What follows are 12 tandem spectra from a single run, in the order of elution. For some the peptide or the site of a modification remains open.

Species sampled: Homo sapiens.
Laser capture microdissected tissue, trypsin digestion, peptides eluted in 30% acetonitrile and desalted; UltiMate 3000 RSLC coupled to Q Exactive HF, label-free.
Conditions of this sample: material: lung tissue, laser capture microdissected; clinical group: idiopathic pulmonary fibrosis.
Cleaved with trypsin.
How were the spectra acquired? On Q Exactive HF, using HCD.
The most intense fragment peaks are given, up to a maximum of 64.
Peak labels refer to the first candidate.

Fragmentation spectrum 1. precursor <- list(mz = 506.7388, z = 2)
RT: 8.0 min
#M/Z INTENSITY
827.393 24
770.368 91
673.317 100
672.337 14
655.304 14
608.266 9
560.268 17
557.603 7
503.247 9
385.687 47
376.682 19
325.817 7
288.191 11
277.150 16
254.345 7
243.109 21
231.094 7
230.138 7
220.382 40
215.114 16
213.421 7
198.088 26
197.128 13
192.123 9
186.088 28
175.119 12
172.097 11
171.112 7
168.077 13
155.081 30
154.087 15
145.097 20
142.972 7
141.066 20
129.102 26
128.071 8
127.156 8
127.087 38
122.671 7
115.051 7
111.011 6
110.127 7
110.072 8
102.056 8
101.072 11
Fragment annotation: {"503.247": "y(5)", "560.268": "y(6) +G", "673.317": "y(7) +P(ox)", "770.368": "y(8) +P", "385.687": "y(8)^2", "827.393": "y(9) +G", "115.051": "b(2) +GG", "186.088": "b(3) +A", "243.109": "b(4) +G", "129.102": "y(1)-H2O", "655.304": "y(7)-H2O", "376.682": "y(8)-H2O^2", "168.077": "b(3)-H2O", "215.114": "a(4)", "127.087": "int(GP-CO)", "155.081": "int(GP)", "102.056": "Imm-E"}
Match: GGAGPP(ox)GP(ox)EGGK (fair, 75%)

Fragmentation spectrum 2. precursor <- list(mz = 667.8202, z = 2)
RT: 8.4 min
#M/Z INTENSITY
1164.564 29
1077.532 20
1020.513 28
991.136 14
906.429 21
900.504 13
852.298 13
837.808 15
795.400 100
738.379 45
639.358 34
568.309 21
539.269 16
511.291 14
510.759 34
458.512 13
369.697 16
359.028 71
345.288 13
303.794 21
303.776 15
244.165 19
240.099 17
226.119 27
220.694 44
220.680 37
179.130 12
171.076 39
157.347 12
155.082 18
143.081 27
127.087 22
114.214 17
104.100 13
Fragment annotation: {"244.165": "y(2) +PK", "511.291": "y(5) +PP(ox)G", "568.309": "y(6) +G", "738.379": "y(8) +P(ox)G", "369.697": "y(8)^2", "795.400": "y(9) +G", "1020.513": "y(11) +PQ", "510.759": "y(11)^2", "1077.532": "y(12) +G", "539.269": "y(12)^2", "1164.564": "y(13) +S", "171.076": "b(2) +GP(ox)", "906.429": "y(10)-NH3", "240.099": "b(3)-H2O", "143.081": "a(2)", "127.087": "int(GP-CO)", "155.082": "int(GP)", "226.119": "int(PQ)"}
Match: GP(ox)SGPQGP(ox)GGPP(ox)GPK (fair, 70%)

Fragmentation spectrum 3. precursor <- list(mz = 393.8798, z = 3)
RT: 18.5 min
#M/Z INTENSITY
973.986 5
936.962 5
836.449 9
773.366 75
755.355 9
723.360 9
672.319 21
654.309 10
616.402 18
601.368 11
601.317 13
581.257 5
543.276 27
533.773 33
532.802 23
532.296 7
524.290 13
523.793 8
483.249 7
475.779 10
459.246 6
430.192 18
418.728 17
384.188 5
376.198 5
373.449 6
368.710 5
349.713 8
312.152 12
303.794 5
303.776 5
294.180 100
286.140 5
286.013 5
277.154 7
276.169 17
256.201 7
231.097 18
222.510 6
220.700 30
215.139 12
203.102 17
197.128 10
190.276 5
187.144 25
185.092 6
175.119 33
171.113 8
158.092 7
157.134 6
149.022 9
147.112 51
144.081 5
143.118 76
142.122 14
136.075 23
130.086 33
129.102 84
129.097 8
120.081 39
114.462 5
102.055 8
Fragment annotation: {"147.112": "y(1) +K", "294.180": "y(2) +F", "581.257": "y(5) +DGD", "723.360": "y(6) +K(me)", "836.449": "y(7) +I", "418.728": "y(7)^2", "483.249": "y(8)^2 +E", "533.773": "y(9)^2 +T", "215.139": "b(2) +IT", "129.102": "y(1)-H2O", "130.086": "y(1)-NH3", "276.169": "y(2)-H2O", "277.154": "y(2)-NH3", "197.128": "b(2)-H2O", "187.144": "a(2)", "430.192": "int(K(me)DGD)", "102.055": "Imm-E", "120.081": "Imm-F"}
Match: ITEIK(me)DGDFK (good, 85%)
Matched intensity: 44%; Cleavages seen: 7 of 9; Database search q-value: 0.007

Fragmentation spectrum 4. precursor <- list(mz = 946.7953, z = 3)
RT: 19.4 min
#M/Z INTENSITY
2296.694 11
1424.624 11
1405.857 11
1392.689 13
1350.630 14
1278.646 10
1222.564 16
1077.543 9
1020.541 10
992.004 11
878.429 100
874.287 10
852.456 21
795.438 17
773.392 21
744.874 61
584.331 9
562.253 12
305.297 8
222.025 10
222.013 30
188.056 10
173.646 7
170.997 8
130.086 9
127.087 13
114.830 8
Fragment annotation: {"795.438": "y(8)", "852.456": "y(9) +G", "1020.541": "y(11) +PA", "1278.646": "y(15)", "744.874": "y(17)^2 +PP(ox)", "773.392": "y(18)^2 +G", "992.004": "y(23)^2", "562.253": "b(13)^2", "1222.564": "b(14) +V", "1350.630": "b(16) +AG", "130.086": "y(1)-NH3", "878.429": "y(21)-NH3^2"}
Match: GAP(ox)GEKGEGGPP(ox)GVAGPP(ox)GGSGPAGPP(ox)GPQGVK (speculative, 30%)

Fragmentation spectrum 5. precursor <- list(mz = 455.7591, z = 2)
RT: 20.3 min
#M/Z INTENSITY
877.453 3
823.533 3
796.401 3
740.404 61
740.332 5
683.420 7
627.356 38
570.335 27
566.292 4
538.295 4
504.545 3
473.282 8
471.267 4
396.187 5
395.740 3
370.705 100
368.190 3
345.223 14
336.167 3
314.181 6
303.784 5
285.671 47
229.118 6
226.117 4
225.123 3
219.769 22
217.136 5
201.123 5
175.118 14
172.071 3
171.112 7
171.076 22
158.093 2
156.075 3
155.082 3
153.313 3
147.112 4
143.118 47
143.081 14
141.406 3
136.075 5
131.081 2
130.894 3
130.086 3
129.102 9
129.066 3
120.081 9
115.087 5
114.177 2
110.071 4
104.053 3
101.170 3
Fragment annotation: {"147.112": "y(1) +K", "473.282": "y(4) +P(ox)GR", "570.335": "y(5) +P", "285.671": "y(5)^2", "627.356": "y(6) +G", "314.181": "y(6)^2", "740.404": "y(7) +P(ox)", "370.705": "y(7)^2", "171.112": "b(2) +GL", "129.102": "y(1)-H2O", "130.086": "y(1)-NH3", "143.118": "a(2)", "143.081": "int(P(ox)G-CO)", "155.082": "int(GP)", "171.076": "int(P(ox)G)"}
Match: GLP(ox)GPP(ox)GRK (fair, 75%)

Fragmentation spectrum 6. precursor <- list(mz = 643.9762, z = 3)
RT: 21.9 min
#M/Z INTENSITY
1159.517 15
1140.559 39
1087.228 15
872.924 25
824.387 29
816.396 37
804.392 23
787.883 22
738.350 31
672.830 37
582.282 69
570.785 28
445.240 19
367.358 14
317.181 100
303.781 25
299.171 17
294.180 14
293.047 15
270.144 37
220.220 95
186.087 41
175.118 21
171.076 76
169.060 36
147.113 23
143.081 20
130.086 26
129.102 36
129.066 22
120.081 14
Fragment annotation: {"147.113": "y(1) +K", "317.181": "y(3) +P(ox)G", "1140.559": "y(12)", "570.785": "y(12)^2", "672.830": "y(14)^2 +GF", "738.350": "y(15)^2 +M", "787.883": "y(16)^2 +V", "816.396": "y(17)^2 +G", "872.924": "y(18)^2 +P(ox)", "582.282": "y(18)^3", "186.087": "b(2) +GQ", "129.102": "y(1)-H2O", "130.086": "y(1)-NH3", "299.171": "y(3)-H2O", "169.060": "b(2)-NH3", "129.066": "int(GA)", "143.081": "int(P(ox)G-CO)", "171.076": "int(P(ox)G)", "270.144": "int(P(ox)GV)", "120.081": "Imm-F"}
Match: GQP(ox)GVMGFP(ox)GPKGANGEP(ox)GK (speculative, 35%)

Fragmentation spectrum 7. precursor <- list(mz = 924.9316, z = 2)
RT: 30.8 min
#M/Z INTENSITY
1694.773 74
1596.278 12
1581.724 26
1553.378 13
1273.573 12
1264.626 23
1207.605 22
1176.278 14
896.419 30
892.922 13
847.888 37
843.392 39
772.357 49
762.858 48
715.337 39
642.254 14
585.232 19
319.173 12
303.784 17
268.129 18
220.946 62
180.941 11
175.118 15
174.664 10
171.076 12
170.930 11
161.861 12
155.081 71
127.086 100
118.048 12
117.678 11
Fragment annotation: {"175.118": "y(1) +R", "319.173": "y(3) +SG", "715.337": "y(7)", "772.357": "y(8) +G", "843.392": "y(9) +A", "1207.605": "y(13)", "1264.626": "y(14) +G", "762.858": "y(16)^2 +P(ox)M(ox)", "1581.724": "y(17) +G", "1694.773": "y(18) +P(ox)", "847.888": "y(18)^2", "896.419": "y(19)^2 +P", "155.081": "b(2) +GP", "268.129": "b(3) +P(ox)", "585.232": "b(6) +GP(ox)M(ox)", "642.254": "b(7) +G", "127.086": "a(2)", "171.076": "int(P(ox)G)"}
Match: GPP(ox)GP(ox)M(ox)GPPGLAGPP(ox)GESGR (fair, 70%)

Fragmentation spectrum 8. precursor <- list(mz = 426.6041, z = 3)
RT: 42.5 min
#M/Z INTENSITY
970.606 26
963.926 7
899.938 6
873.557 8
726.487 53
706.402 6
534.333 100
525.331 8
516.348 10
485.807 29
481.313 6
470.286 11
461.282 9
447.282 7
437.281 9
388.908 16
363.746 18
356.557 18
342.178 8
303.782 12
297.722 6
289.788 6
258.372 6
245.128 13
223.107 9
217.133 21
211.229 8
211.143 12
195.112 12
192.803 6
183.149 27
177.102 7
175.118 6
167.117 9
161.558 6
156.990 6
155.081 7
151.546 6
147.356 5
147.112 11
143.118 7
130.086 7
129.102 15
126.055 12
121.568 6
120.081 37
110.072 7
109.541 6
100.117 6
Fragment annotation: {"147.112": "y(1) +K", "516.348": "y(4) +K(me)QV", "726.487": "y(6) +PL", "363.746": "y(6)^2", "873.557": "y(7) +F", "437.281": "y(7)^2", "970.606": "y(8) +P", "485.807": "y(8)^2", "534.333": "y(9)^2 +P", "356.557": "y(9)^3", "388.908": "y(10)^3 +P", "211.143": "b(2) +LP", "129.102": "y(1)-H2O", "130.086": "y(1)-NH3", "183.149": "a(2)", "167.117": "int(PP-CO)", "195.112": "int(PP)", "217.133": "int(PF-CO)", "245.128": "int(PF)", "342.178": "int(PPF)", "481.313": "int(PLK(me)Q)", "120.081": "Imm-F"}
Match: LPPPFPLK(me)QVK (good, 85%)
Matched intensity: 71%; Cleavages seen: 7 of 10; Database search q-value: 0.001

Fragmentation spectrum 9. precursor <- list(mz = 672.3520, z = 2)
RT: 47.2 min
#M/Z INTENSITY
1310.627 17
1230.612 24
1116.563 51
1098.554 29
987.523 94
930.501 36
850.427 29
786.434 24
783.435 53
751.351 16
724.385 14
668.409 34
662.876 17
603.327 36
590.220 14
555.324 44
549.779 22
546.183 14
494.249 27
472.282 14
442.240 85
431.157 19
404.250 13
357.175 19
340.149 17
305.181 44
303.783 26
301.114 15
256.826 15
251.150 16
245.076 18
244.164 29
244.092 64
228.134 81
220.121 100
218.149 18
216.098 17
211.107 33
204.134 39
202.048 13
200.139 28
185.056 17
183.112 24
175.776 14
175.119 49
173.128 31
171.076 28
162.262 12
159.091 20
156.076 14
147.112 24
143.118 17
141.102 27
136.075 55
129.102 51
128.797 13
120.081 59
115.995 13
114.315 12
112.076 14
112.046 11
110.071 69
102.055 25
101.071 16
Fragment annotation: nothing assigned
Match: unidentified

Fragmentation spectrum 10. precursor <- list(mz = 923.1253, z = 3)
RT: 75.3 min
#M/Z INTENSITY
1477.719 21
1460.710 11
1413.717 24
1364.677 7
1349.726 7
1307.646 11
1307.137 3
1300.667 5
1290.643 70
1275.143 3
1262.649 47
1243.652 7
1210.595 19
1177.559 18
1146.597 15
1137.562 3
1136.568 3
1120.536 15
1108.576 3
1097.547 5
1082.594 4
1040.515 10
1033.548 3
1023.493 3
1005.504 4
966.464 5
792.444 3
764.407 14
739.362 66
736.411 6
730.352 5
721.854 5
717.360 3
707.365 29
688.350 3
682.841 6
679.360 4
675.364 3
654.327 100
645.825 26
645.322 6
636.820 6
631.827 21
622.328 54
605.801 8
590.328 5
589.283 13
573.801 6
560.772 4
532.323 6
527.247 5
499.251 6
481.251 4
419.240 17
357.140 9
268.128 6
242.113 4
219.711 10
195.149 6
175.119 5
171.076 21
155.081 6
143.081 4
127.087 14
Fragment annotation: nothing assigned
Match: unknown

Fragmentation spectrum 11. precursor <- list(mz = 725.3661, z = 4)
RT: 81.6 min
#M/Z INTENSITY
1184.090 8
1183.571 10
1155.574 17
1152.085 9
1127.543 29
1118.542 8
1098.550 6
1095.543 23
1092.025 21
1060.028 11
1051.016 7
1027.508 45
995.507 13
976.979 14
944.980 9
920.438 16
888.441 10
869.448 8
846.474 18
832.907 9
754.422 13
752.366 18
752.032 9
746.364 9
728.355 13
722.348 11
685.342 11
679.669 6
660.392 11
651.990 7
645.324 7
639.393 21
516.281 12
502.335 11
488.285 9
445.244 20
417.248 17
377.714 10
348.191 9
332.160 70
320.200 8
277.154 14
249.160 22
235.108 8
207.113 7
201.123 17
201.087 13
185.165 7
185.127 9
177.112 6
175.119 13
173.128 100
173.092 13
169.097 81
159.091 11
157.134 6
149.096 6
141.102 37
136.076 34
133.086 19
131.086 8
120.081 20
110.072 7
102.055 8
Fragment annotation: {"175.119": "y(1) +R", "502.335": "y(4) +TLI", "639.393": "y(5) +H", "320.200": "y(5)^2", "754.422": "y(6) +D", "377.714": "y(6)^2", "869.448": "y(7) +D", "1027.508": "y(9) +GT", "1098.550": "y(10) +A", "1155.574": "y(11) +G", "920.438": "y(16)^2", "976.979": "y(17)^2 +L", "685.342": "y(18)^3 +T", "1092.025": "y(19)^2 +E", "728.355": "y(19)^3", "1127.543": "y(20)^2 +A", "752.032": "y(20)^3", "1184.090": "y(21)^2 +L", "201.123": "b(2) +SI", "1118.542": "y(20)-H2O^2", "173.128": "a(2)", "141.102": "int(PA-CO)", "157.134": "int(LA-CO)", "169.097": "int(PA)", "173.092": "int(AE-CO)", "185.127": "int(LA)", "201.087": "int(AE)", "207.113": "int(AY-CO)", "235.108": "int(AY)", "249.160": "int(YL-CO)", "277.154": "int(YL)", "332.160": "int(PAY)", "348.191": "int(AYL)", "445.244": "int(IPAY)", "516.281": "int(PAYLA)", "645.324": "int(PAYLAE)", "102.055": "Imm-E", "110.072": "Imm-H", "136.076": "Imm-Y", "752.366": "y(20)^3 13C"}
Match: SIPAYLAETLYYAMK(fo)GAGTDDHTLIR (fair, 70%)

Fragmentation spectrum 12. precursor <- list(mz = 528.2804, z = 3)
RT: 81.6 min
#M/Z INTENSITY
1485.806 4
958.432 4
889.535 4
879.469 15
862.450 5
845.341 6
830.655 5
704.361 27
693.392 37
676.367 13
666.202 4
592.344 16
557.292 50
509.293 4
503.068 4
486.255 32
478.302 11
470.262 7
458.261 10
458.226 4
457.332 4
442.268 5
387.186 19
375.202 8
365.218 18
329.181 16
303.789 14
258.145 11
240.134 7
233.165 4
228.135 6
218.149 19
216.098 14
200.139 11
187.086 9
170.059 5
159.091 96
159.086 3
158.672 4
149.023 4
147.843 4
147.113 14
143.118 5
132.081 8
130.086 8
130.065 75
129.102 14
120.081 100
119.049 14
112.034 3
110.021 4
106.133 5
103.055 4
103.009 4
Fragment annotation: nothing assigned
Match: no confident match